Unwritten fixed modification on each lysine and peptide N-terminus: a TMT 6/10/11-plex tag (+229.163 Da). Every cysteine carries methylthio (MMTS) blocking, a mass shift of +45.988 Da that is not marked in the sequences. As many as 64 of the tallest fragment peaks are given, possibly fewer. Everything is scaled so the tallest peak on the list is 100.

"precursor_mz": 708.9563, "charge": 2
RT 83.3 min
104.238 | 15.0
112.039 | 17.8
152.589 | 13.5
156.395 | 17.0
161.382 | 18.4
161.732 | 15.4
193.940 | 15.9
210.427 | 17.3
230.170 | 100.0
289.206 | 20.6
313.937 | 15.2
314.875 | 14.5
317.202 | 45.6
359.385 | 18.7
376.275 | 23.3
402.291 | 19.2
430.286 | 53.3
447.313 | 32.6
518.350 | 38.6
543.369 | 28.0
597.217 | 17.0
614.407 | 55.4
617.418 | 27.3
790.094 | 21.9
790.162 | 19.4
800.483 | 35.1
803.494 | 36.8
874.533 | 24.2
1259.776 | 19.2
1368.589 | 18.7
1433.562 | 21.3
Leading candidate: SLLAWVAAK
P(correct): 0.99
Formula: C62[13C]8H115N13[15N]2O15
Precursor error: +5.2 ppm
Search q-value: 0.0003
Source protein: ribonuclease P (PRORP, A0A5F9DHD3)
Organism: Oryctolagus cuniculus
Identified fragments: y1 (376.275), y2 (447.313), y3 (518.350), y4 (617.418), y5 (803.494), y6 (874.533), b1 (317.202), b2 (430.286), b3 (543.369), b4 (614.407), b5 (800.483), a1 (289.206), a2 (402.291), cleaved tag (230.170)

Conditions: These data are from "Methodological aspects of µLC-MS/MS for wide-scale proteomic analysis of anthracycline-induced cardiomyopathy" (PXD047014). The specimen is from Oryctolagus cuniculus. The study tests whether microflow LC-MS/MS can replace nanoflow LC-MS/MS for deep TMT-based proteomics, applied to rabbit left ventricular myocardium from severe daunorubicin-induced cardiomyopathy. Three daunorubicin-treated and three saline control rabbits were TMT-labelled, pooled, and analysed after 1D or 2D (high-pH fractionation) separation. Sample details: strain: New Zealand White; material: left ventricular myocardium; tmt channels: daunorubicin-treated and saline control, 3 animals each. The enzyme used for digestion was trypsin. These are HCD spectra acquired on Q Exactive.